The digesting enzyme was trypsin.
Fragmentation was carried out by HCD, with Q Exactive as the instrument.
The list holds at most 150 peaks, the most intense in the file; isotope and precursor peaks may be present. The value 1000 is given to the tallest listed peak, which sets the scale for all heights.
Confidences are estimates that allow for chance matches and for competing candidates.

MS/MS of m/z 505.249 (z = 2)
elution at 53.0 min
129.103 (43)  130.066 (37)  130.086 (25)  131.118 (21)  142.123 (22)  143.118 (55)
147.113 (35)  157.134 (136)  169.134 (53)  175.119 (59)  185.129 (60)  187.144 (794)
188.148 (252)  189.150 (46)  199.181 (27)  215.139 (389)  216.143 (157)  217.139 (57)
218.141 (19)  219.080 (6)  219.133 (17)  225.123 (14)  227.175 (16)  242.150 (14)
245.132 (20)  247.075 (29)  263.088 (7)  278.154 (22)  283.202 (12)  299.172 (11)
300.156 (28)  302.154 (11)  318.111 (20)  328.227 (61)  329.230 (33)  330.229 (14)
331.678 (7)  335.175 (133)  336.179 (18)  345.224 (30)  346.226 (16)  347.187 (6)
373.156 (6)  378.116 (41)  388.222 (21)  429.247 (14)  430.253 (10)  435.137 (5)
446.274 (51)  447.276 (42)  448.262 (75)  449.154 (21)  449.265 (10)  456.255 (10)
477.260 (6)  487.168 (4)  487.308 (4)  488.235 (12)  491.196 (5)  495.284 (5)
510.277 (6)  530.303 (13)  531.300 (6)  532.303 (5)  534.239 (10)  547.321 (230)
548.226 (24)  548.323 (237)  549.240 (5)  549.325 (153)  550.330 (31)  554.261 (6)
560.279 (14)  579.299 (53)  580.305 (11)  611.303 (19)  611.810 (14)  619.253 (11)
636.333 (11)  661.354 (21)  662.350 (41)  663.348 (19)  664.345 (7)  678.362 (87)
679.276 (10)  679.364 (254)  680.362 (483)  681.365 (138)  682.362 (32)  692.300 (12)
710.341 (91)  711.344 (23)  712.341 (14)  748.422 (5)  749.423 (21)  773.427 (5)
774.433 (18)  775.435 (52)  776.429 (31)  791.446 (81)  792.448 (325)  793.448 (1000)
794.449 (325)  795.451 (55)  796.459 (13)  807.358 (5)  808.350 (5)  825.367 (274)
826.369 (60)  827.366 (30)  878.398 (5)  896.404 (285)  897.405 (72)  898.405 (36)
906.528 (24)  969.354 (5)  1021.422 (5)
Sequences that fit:
1. IADMMIGMK (0.99)
Elemental formula: C42H76N10O12S3; Calculated monoisotopic mass: 1008.4806 Da; Explained intensity: 19%; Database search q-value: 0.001; Neutral mass: 1008.483 Da
Explained peaks: [(129.10, "y1-H2O"), (130.09, "y1-NH3"), (147.11, "y1"), (157.13, "a2"), (185.13, "b2"), (278.15, "y2"), (300.16, "b3"), (335.18, "y3"), (336.18, "y3 M+1"), (448.26, "y4"), (449.27, "y4 M+1"), (579.30, "y5"), (580.31, "y5 M+1"), (710.34, "y6"), (711.34, "y6 M+1"), (712.34, "y6 M+2"), (807.36, "y7-H2O"), (825.37, "y7"), (826.37, "y7 M+1"), (827.37, "y7 M+2"), (878.40, "y8-H2O"), (896.40, "y8"), (897.41, "y8 M+1"), (898.41, "y8 M+2")]